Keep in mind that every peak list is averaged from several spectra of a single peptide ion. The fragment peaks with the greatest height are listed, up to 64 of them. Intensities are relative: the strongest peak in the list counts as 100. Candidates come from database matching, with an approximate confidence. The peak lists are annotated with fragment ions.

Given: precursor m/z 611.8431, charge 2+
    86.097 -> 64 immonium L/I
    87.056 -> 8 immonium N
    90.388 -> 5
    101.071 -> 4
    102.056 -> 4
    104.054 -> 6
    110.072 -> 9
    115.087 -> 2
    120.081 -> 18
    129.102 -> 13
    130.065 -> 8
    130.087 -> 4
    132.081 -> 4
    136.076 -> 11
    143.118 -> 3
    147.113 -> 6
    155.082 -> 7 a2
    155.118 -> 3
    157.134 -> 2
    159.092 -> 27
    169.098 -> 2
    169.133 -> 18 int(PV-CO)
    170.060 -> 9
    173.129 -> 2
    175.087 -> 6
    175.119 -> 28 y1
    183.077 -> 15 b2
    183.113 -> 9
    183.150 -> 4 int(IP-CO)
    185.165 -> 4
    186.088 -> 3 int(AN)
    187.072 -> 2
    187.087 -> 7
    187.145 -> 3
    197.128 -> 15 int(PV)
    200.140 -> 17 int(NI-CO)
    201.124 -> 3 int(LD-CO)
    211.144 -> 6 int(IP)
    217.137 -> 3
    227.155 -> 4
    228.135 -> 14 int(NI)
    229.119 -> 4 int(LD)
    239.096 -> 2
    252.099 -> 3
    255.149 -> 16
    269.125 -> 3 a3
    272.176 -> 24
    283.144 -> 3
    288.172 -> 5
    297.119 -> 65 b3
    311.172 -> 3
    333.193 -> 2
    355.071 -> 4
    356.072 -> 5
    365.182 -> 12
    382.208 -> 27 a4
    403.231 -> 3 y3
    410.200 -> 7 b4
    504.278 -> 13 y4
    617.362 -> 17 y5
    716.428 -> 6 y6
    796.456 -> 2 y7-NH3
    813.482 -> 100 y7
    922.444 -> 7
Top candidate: Q(pyro)ANIPVITLDR
Estimated confidence: very high, 99%
PTMs: cyclisation to pyroglutamate on Q1 | Theoretical neutral mass: 1221.6717 Da | Intensity explained: 63% | Cleavages seen: 8 of 10 | Protein match: Ribose import binding protein RbsB (rbsB, P02925) | Protein positions: 105-115 | Organism: Escherichia coli | Order taken from the database: Q1-A2, L9-D10

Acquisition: The sample comes from Escherichia coli. The peptide ions were fragmented by HCD.